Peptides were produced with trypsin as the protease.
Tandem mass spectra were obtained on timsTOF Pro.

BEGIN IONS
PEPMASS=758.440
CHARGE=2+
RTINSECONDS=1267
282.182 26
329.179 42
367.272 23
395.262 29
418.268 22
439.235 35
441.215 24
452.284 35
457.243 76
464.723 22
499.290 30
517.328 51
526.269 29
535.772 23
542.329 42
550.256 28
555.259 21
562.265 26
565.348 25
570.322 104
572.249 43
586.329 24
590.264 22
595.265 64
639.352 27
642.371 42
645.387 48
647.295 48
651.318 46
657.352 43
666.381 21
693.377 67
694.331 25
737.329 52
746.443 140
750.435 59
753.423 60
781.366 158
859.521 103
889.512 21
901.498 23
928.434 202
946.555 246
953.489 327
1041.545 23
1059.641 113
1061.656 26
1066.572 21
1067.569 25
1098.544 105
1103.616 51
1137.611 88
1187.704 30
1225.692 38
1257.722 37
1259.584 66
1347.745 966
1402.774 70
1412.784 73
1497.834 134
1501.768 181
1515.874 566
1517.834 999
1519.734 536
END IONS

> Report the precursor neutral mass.
First m/z − 1.00728, then × 2: 1514.865 Da.

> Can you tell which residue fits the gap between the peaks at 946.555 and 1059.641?
Observed difference: 113.086. Matching residue: leucine or isoleucine (L/I). Residue mass: 113.084.

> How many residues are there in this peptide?
15 residues long.

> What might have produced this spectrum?
LAGSQLSITQVASIK, probability 99%

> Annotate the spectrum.
b(4)+ 329.179, y(4)+ 418.268, b(5)-H2O+ 439.235, b(5)+ 457.243, y(5)+ 517.328, a(6)+ 542.329, b(6)+ 570.322, b(7)-H2O+ 639.352, y(6)+ 645.387, b(7)+ 657.352, y(13)++ 666.381, y(14)-NH3++ 693.377, y(7)+ 746.443, b(8)-NH3+ 753.423, y(8)+ 859.521, y(9)+ 946.555, y(10)+ 1059.641, y(11)+ 1187.704, y(12)-NH3+ 1257.722, y(14)+ 1402.774, parent+ 1515.874

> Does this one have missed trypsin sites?
None.